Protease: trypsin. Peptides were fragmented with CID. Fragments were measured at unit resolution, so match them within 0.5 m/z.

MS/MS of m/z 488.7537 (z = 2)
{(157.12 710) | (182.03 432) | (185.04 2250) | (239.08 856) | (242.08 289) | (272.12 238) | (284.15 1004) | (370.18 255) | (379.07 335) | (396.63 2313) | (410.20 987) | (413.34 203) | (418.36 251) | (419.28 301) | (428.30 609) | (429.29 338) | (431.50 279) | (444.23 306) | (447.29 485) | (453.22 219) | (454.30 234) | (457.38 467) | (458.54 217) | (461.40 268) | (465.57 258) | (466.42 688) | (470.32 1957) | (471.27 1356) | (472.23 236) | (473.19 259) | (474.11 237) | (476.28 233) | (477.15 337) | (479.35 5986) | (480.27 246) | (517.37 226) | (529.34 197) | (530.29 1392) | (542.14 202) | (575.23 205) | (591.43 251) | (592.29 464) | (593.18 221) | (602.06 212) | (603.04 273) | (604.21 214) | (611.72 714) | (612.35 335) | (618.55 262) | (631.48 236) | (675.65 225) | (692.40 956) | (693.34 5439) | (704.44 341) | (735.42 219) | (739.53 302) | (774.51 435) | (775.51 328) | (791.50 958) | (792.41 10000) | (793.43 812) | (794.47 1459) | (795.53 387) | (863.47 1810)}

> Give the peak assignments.
370.18 → y4
530.29 → y5 +C[Carbamidomethyl]
693.34 → y6 +Y
792.41 → y7 +V
396.63 → y7(2+)
863.47 → y8 +A
185.04 → b2 +IA
284.15 → b3 +V
447.29 → b4 +Y
735.42 → b7 +C[Carbamidomethyl]GA
157.12 → a2
419.28 → a4
794.47 → a8
479.35 → parent-18(2+)
793.43 → y7 isotope

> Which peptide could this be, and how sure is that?
IAVYC[Carbamidomethyl]GASK[Label:13C(6)15N(2)] 99%

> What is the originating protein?
Cytokinin riboside 5'-monophosphate phosphoribohydrolase (NWMN_0649, A0A0H3KBF3), residues 4 to 12.